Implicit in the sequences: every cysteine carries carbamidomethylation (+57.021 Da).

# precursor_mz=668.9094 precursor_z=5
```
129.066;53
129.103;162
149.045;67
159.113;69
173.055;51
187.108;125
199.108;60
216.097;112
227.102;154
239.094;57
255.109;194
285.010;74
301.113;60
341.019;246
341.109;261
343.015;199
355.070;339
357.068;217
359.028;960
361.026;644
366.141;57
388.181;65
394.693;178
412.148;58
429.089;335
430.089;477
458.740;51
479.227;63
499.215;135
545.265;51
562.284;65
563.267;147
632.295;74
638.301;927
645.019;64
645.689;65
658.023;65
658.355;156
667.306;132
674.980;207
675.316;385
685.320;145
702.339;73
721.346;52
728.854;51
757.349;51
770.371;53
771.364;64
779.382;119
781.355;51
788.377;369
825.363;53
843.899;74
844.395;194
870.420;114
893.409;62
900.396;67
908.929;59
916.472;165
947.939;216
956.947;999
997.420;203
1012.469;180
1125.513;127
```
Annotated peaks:
956.947	y17^2
638.301	y17^3
788.377	y7
947.939	y17-H2O^2
844.395	y15^2 isotope
1012.469	y18-NH3^2
394.693	y7^2
916.472	y8
129.103	y1-H2O
685.320	b7-NH3
187.108	b2
779.382	y14^2
843.899	y15^2
702.339	b7
159.113	a2
562.284	y5
388.181	int. GSKD
301.113	int. GDGA
770.371	y7-H2O
458.740	y8^2
728.854	y13^2
Top candidate: VSQGSKDPAEGDGAQPEETPRDGDKPEETQGK as its M+1 isotope
How sure: 0.90
Molecular formula: C135H215N41O58 | Theoretical neutral mass: 3338.5135 Da | Share of listed intensity explained: 38% | Cleavages seen: 9 of 31 | Protein match: Neutral alpha-glucosidase AB (GANAB, Q14697) | Taxon: Homo sapiens | Observed mass: 3339.511 Da (M+1 peak) | Order not shown by the fragments: V1-S2, Q3-D7, P8-Q15, P16-E17, P20-D24, P26-E27, E28-K32

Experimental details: The sample was prepared from Homo sapiens. Proteins were digested with trypsin. The spectra were recorded with HCD fragmentation.